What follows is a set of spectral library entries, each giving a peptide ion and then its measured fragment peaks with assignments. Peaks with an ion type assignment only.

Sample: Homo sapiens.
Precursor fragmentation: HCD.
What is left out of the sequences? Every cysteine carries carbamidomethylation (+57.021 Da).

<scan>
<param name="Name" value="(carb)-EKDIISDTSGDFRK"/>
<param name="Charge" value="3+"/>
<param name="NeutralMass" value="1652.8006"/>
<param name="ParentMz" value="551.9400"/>
<mz>1012.472 925.435 810.412 741.379 709.361 677.334 642.345 622.331 619.823 563.276 546.267 529.263 506.735 494.592 463.226 450.283 416.179 405.709 355.190 283.142 173.056 147.113 145.061 130.087 129.102 120.081</mz>
<intensity>315 158 225 142 514 462 115 449 108 285 213 345 250 131 122 310 122 276 157 128 138 320 140 191 1000 606</intensity>
<ann>"y9" "y8" "y7" "y13 2+" "y6" "y12 2+" "b5" "y5" "y11 2+" "y10 2+" "parent-NH3 3+" "b4" "y9 2+" "y13 3+" "y8 2+" "y3" "b3" "y7 2+" "y6 2+" "b2-H2O" "b1" "y1" "a1" "y1-NH3" "y1-H2O" "immonium F"</ann>
</scan>
How sure: 99%

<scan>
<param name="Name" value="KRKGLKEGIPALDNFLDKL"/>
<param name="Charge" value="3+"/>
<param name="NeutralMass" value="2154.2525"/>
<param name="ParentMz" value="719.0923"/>
<mz>1145.618 1048.564 1010.645 982.651 977.527 897.566 864.443 840.548 761.446 760.947 749.417 711.498 703.925 658.319 583.404 573.314 511.249 505.826 497.317 496.822 490.229 449.284 411.769 397.207 375.225 282.180 260.196 244.129 229.118 211.143 201.123 183.149 169.097</mz>
<intensity>577 128 392 622 184 126 105 50 125 121 104 137 139 99 88 230 91 1000 116 157 122 265 151 127 155 92 225 307 137 148 225 225 254</intensity>
<ann>"y10" "y9" "b9" "a9" "y8" "b8" "y7" "b7" "b14 2+ M+1" "b14 2+" "y6" "b6" "b13 2+" "internal PALDNF" "b5" "y10 2+" "internal PALDN" "b9 2+" "b9-NH3 2+" "b9-H2O 2+" "internal LDNF" "b8 2+" "b7-H2O 2+" "internal EGIP" "y3" "internal IPA" "y2" "internal DK" "internal LD" "internal IP" "internal LD-CO" "internal IP-CO" "internal PA"</ann>
</scan>
How sure: 99%